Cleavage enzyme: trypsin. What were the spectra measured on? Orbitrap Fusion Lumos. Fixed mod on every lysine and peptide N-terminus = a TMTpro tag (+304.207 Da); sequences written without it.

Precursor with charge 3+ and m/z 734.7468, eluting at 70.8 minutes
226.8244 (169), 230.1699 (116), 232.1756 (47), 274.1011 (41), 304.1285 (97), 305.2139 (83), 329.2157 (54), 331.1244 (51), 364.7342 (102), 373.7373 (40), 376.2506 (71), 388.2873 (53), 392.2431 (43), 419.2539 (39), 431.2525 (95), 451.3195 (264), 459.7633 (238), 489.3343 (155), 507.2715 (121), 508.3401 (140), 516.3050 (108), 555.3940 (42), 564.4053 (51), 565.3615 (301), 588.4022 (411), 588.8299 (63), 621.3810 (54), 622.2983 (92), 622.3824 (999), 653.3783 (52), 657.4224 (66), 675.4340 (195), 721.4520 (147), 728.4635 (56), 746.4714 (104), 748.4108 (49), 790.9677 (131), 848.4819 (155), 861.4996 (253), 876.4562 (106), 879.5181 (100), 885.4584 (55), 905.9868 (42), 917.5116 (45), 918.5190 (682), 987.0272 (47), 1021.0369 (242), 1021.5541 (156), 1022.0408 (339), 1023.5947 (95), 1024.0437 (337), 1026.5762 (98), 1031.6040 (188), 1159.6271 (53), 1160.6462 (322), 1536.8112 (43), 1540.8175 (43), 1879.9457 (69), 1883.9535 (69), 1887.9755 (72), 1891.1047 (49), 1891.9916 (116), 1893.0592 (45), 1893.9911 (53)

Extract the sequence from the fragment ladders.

With a charge of 3+, the precursor at m/z 734.7468 amounts to 2201.219 Da as a neutral molecule.

y ladder as read from the C-terminus, with water plus a proton (19.018) as the base:
y1 451.3195: +432.3017 = K(+304.21)
y2 508.3401: +57.0206 = G
y3 565.3615: +57.0214 = G
y4 622.3824: +57.0209 = G
y5 721.4520: +99.0696 = V
y7 879.5181: +158.0661 = perhaps A + S, or G + T (order unknown)
From the last y ion to the whole peptide (MH+): 1322.71 = residues not identified by this step

b ions in order from the N-terminus, measured from a proton (1.007):
b1 376.2506: +375.2433 = A with the terminal +304.21
b2 489.3343: +113.0837 = L/I
b3 588.4022: +99.0679 = V
b4 675.4340: +87.0318 = S
b5 746.4714: +71.0374 = A
b6 861.4996: +115.0282 = D
b7 918.5190: +57.0194 = G
b8 1031.6040: +113.0850 = L/I
b9 1160.6462: +129.0422 = E

Across the two ladders, b 1160.6462 to the complement of y 879.5181: 163.07 = Y

Sequence with mass gaps: ALVSADGLEY[158.0661]VGGGK. Any L could be I.

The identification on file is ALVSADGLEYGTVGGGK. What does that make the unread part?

158.0661: GT, 158.069 by calculation
The peptide's calculated mass is 2201.219 Da.

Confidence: 0.99
Fragment matches:
* 274.1011 = int SAD
* 305.2139 = tag ion
* 331.1244 = int SADG
* 376.2506 = b1
* 451.3195 = y1
* 489.3343 = b2
* 508.3401 = y2
* 565.3615 = y3
* 588.4022 = b3
* 622.3824 = y4
* 657.4224 = b4-18
* 675.4340 = b4
* 721.4520 = y5
* 728.4635 = b5-18
* 746.4714 = b5
* 861.4996 = b6
* 879.5181 = y7
* 918.5190 = b7
* 1031.6040 = b8
* 1160.6462 = b9